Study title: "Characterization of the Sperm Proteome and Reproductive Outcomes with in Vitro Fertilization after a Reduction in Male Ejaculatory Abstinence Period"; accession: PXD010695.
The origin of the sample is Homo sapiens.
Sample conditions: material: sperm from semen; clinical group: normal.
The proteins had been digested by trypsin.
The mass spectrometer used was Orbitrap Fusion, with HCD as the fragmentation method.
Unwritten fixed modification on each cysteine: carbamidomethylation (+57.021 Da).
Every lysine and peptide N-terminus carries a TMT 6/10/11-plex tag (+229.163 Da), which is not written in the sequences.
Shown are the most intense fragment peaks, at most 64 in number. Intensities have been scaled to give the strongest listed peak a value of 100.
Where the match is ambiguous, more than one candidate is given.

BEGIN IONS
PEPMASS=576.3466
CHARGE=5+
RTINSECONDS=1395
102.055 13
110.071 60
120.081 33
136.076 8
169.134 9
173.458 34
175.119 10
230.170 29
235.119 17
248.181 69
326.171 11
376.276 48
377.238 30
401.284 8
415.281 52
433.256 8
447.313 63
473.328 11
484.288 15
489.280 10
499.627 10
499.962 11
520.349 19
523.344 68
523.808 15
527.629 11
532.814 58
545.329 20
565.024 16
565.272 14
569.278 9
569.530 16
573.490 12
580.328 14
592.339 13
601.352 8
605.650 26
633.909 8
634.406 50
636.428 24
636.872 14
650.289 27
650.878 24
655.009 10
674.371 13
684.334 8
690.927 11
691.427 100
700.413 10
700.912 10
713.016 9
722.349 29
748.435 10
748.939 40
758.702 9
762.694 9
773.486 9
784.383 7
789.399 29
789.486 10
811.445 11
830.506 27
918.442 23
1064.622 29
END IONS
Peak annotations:
376.276 y1 +K
523.344 y2 +F
636.428 y3 +I
773.486 y4 +H
830.506 y5 +G
484.288 y6²⁺ +H
1064.622 y7 +P
532.814 y7²⁺
650.878 y9²⁺ +VH
700.413 y10²⁺ +V
748.939 y11²⁺ +P
499.627 y11³⁺
433.256 y17⁵⁺
415.281 b3²⁺ +EKL
520.349 b5²⁺ +PL
634.406 b7²⁺ +DI
691.427 b8²⁺ +N
789.486 b10²⁺ +PV
235.119 internal-HP
326.171 internal-PLD
102.055 imm. E
110.071 imm. H
120.081 imm. F
230.170 whole tag
499.962 y11³⁺ M+1
700.912 y10²⁺ M+1
Match: EKLPLDINPVVHPHGHIFK
Reliability: 99%
Modified residues: only the fixed ones | Formula: C127[13C]12H220N31[15N]3O31 | Theoretical neutral mass: 2876.6997 Da | Error: -1.1 ppm | Organism: Homo sapiens | Order taken from the database: E1-K2, P4-L5, D6-I7, V11-H12